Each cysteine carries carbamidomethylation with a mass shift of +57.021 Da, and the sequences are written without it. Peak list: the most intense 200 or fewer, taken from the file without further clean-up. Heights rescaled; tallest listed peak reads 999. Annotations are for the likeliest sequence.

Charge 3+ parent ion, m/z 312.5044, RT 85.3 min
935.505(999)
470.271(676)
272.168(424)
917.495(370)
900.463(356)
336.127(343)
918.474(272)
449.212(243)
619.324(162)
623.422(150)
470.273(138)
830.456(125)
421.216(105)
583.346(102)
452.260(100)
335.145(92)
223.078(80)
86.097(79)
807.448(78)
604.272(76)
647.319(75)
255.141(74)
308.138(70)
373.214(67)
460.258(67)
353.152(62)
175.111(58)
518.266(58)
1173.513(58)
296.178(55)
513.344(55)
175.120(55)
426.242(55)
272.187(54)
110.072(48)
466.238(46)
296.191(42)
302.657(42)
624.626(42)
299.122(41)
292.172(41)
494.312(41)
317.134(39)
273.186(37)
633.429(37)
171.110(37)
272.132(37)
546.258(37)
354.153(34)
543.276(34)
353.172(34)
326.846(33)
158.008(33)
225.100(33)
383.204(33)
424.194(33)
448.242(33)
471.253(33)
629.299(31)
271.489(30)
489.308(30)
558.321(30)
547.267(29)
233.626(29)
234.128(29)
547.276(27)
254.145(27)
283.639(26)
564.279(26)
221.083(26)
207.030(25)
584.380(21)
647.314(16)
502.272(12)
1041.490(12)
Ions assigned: [(175.120, "y1"), (272.168, "y2"), (373.214, "y3"), (470.271, "y4"), (583.346, "y5"), (807.448, "y7"), (353.152, "b3"), (466.238, "b4"), (233.626, "b4(2+)"), (255.141, "y2-NH3"), (452.260, "y4-H2O"), (335.145, "b3-H2O"), (336.127, "b3-NH3"), (449.212, "b4-NH3"), (546.258, "b5-NH3"), (647.314, "b6-NH3"), (935.505, "precursor"), (86.097, "imm. L/I"), (110.072, "imm. H")]
Shortlist: {"QSHLPTPR": "almost certain, 99%"}
Formula: C40H66N14O12
Calculated mass: 934.4985 Da
Precursor error: -7.6 ppm
Explained intensity: 50%
Backbone bonds with an ion: 6 of 7
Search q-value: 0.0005
From protein: Plasminogen-binding protein PgbA (pgbA, Q9ZLW8)
Residues: 90-97

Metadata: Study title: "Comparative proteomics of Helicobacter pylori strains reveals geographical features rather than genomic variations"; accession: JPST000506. Experimental condition: organism: Helicobacter pylori. Digestion: trypsin.